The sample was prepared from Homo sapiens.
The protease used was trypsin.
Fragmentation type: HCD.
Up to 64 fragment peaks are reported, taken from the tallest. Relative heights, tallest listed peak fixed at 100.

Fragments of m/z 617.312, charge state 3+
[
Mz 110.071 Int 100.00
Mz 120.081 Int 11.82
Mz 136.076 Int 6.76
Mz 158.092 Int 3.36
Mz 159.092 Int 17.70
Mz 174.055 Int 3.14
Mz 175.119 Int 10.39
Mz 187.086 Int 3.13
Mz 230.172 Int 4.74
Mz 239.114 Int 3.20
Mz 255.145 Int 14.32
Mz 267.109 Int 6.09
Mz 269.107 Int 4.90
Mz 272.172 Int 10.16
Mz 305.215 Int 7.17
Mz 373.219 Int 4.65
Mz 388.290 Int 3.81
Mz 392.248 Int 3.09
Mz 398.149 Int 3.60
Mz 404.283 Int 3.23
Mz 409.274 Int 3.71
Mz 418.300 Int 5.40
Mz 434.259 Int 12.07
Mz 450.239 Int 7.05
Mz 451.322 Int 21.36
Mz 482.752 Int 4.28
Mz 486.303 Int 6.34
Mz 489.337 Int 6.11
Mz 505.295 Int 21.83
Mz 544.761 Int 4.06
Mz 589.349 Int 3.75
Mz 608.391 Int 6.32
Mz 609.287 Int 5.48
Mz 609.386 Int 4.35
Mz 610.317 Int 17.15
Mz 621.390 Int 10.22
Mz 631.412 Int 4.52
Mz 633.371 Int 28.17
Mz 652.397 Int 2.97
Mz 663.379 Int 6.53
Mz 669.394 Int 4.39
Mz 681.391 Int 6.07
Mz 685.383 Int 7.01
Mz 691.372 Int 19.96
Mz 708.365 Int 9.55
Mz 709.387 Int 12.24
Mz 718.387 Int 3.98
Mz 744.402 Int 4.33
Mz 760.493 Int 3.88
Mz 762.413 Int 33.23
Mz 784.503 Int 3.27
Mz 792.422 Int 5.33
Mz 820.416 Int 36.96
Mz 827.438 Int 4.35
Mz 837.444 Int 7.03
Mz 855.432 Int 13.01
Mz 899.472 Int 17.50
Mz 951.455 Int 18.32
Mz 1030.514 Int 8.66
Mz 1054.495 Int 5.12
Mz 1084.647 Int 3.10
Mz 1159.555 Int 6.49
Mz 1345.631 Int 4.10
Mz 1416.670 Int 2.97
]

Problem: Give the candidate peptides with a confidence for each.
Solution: [+304.2071]-EAWEMHEFLTPR (99%)

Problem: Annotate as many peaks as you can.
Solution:
175.119 y1
272.172 y2
373.219 y3
486.303 y4
633.371 y5
762.413 y6
899.472 y7
450.239 y7^2
1030.514 y8
1159.555 y9
1345.631 y10
1416.670 y11
434.259 b1
505.295 b2
691.372 b3
820.416 b4
951.455 b5
544.761 b6^2
609.287 b7^2
158.092 y1-NH3
255.145 y2-NH3
744.402 y6-H2O
663.379 a3
792.422 a4
239.114 int HE-CO
267.109 int HE
269.107 int MH
398.149 int EMH
110.071 immonium H
120.081 immonium F
159.092 immonium W
305.215 whole tag